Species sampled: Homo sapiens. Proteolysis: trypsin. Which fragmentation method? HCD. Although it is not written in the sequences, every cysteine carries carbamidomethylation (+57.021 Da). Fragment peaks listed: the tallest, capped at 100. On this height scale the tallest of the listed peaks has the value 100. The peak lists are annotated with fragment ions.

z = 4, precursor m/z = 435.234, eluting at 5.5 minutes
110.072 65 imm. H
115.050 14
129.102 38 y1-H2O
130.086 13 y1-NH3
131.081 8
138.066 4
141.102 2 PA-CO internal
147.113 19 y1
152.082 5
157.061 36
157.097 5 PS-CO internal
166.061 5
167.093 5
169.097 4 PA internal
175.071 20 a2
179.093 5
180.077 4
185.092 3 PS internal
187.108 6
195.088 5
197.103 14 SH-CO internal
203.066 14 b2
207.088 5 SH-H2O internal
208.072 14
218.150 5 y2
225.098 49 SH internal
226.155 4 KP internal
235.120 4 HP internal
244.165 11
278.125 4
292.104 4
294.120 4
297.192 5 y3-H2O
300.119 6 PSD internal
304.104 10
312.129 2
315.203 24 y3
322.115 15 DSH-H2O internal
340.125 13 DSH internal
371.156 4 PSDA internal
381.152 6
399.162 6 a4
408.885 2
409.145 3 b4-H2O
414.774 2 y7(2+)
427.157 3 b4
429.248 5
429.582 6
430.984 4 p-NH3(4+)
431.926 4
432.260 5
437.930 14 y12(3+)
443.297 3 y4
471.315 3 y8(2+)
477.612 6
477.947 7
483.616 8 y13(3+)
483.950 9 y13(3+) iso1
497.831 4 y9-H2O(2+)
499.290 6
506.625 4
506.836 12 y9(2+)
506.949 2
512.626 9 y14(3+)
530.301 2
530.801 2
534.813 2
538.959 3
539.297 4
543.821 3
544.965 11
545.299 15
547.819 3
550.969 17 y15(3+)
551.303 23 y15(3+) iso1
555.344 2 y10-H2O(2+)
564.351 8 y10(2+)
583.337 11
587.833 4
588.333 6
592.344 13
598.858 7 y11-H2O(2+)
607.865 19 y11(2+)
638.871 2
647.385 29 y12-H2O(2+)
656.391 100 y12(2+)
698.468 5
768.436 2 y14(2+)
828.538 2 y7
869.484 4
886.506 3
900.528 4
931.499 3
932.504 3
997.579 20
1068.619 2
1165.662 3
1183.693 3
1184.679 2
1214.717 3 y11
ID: SDSHPSDALTRKKPAK
Assignment confidence: 0.90
Theoretical neutral mass: 1736.9169 Da | Intensity explained: 65% | Protein's organism: Homo sapiens | Precursor neutral mass: 1736.907 Da | Order taken from the database: T10-K12